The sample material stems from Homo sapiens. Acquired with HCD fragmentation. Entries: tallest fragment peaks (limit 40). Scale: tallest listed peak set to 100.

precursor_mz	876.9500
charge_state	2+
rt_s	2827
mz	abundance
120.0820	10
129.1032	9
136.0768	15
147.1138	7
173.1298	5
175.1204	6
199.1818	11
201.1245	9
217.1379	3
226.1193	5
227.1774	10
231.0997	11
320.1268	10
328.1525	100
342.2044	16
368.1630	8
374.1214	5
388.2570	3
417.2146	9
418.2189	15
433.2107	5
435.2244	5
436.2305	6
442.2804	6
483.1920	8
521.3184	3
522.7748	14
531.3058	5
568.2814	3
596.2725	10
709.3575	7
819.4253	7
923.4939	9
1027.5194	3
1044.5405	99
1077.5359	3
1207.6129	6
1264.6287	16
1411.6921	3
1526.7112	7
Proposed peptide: ILDFGYPQNSETGALK - firm
PTMs: none | Error: +7.1 ppm | Explained intensity: 59% | Source protein: AP-2 complex subunit mu (AP2M1, Q96CW1) | Position in protein: 115-130 | Observed mass: 1751.885 Da | Residues whose order the peaks leave open: P7-Q8, N9-T12, G13-L15
Peak annotations:
- 120.08: Imm-F
- 129.10: y1-H2O
- 136.08: Imm-Y
- 147.11: y1
- 199.18: a2
- 226.12: int PQ
- 227.18: b2
- 231.10: int ET
- 320.13: int DFG
- 342.20: b3
- 368.16: int FGY
- 388.26: y4
- 433.21: int LDFG
- 483.19: int DFGY
- 522.77: y10(2+)
- 709.36: b6
- 819.43: y8
- 1027.52: y10-NH3
- 1044.54: y10
- 1207.61: y11
- 1264.63: y12
- 1411.69: y13
- 1526.71: y14